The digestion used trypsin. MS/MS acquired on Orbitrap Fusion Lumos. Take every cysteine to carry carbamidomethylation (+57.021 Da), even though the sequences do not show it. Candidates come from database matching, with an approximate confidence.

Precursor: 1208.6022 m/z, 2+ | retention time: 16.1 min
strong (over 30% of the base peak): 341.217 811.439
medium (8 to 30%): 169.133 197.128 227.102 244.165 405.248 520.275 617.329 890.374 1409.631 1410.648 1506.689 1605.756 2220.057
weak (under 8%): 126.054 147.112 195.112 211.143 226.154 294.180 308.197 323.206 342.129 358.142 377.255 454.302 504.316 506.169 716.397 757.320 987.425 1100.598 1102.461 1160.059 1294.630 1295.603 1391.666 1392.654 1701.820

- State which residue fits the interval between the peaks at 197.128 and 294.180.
  Between the peaks lies a gap of 97.052, matching proline (P), for which the residue mass is 97.053.

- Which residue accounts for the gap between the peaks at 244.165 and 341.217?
  A residue mass of 97.053, that of proline (P), matches the observed gap of 97.052.

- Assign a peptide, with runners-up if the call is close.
  #1 VPPPLPDPSSICMVDPEMLPPK - confident

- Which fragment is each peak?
  147.112 [y1], 244.165 [y2], 341.217 [y3], 454.302 [y4], 811.439 [y7], 2220.057 [y20], 197.128 [b2], 294.180 [b3], 504.316 [b5], 716.397 [b7], 1100.598 [b11], 1391.666 [b13], 1605.756 [b15], 226.154 [y2-H2O], 323.206 [y3-H2O], 169.133 [a2], 195.112 [internal-PP], 211.143 [internal-PL], 227.102 [internal-PE], 308.197 [internal-PPL], 342.129 [internal-DPE], 358.142 [internal-PEM], 405.248 [internal-PPPL], 506.169 [internal-CMVD], 520.275 [internal-PPLPD], 617.329 [internal-PPPLPD]

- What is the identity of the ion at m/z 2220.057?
  The peak at m/z 2220.057 is y20: the last 20 residues (PPLPDPSSICMVDPEMLPPK), charge 1+.

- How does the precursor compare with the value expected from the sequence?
  A theoretical m/z of 1208.6017 puts the error at +0.4 ppm.

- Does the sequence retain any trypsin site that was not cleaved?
  Missed sites: 0.

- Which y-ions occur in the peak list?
  y1, y2, y3, y4, y7 and y20.